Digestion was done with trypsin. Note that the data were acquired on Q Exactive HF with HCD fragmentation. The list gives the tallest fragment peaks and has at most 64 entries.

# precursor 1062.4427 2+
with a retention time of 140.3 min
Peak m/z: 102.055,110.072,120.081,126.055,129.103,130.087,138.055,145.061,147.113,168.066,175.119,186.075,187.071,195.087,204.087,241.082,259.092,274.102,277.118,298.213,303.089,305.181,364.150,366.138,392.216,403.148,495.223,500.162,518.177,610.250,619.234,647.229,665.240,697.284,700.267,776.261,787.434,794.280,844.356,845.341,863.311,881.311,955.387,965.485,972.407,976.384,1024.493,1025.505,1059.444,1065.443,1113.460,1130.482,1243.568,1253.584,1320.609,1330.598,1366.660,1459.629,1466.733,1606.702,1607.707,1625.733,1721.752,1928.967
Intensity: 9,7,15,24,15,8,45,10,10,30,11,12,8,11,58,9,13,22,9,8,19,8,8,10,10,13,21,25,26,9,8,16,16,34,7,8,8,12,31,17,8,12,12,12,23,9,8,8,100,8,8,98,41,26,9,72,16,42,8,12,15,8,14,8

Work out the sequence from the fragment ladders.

Neutral precursor mass: 2122.871 Da, from m/z 1062.4427 at charge 2+.

The y ladder begins at 19.018 (water plus a proton) and is read from the C-terminus:
y1 147.113: +128.095 = K
y3 305.181: +158.068 = tentatively A + S, or G + T, order unknown
y4 392.216: +87.035 = S
y5 495.223: +103.007 = C
y6 610.250: +115.027 = D
y7 697.284: +87.034 = S
y8 844.356: +147.072 = F
y9 972.407: +128.051 = Q
y10 1059.444: +87.037 = S
y11 1130.482: +71.038 = A
y12 1243.568: +113.086 = L/I
y13 1330.598: +87.030 = S
y14 1459.629: +129.031 = E
y15 1606.702: +147.073 = F
What remains between the final y ion and the whole peptide (MH+)? 517.18 = an unresolved gap

b ladder from the N-terminus, baseline proton = 1.007:
b2 145.061: +144.054 = tentatively G + S, order unknown
b3 274.102: +129.041 = E
b4 403.148: +129.046 = E
b5 518.177: +115.029 = D
b6 665.240: +147.063 = F
b7 794.280: +129.040 = E
b8 881.311: +87.031 = S
b10 1065.443: +184.132 = tentatively A + L/I, order unknown

The steps fix {144.054}EEDFESLASQFSDCS{158.068}K, where a mass stands for residues that they leave open. L = Leu or Ile.

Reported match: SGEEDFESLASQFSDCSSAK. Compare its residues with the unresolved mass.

144.054 Da is SG, whose residues add up to 144.053.
158.068 Da is SA, whose residues add up to 158.069.
Calculated mass 2122.864 Da; observed 2122.871 Da.

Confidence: 99%
Fragment matches:
- 102.055: imm(E)
- 120.081: imm(F)
- 129.103: y1-H2O
- 130.087: y1-NH3
- 145.061: b2
- 147.113: y1
- 187.071: GE internal
- 241.082: EE-H2O internal
- 259.092: EE internal
- 274.102: b3
- 277.118: FE internal
- 305.181: y3
- 364.150: FES internal
- 392.216: y4
- 403.148: b4
- 495.223: y5
- 500.162: b5-H2O
- 518.177: b5
- 610.250: y6
- 647.229: b6-H2O
- 665.240: b6
- 697.284: y7
- 776.261: b7-H2O
- 794.280: b7
- 844.356: y8
- 863.311: b8-H2O
- 881.311: b8
- 955.387: y9-NH3
- 972.407: y9
- 976.384: b9-H2O
- 1059.444: y10
- 1065.443: b10
- 1113.460: y11-NH3
- 1130.482: y11
- 1243.568: y12
- 1330.598: y13
- 1459.629: y14
- 1606.702: y15
- 1607.707: y15 13C
- 1721.752: y16